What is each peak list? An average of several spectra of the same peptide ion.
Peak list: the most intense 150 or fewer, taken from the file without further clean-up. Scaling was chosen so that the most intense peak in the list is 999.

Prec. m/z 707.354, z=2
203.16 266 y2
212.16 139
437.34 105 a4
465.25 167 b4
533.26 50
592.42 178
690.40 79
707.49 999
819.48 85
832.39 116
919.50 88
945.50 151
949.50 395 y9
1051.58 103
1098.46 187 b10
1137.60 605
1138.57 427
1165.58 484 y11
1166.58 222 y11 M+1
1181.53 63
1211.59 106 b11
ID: TFDTPTHPNSLAL (very likely, 90%)
PTMs: none; Formula: C63H96N16O21; Matched intensity: 39%; Protein match: Uncharacterized protein YncE (yncE, P76116); Order not fixed by the main ion series: T1-F2, D3-T4, P5-S10, A12-L13

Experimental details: Species sampled: Escherichia coli. Tandem mass spectra were obtained by HCD. Fragment masses are of low resolution, good to about 0.5 m/z.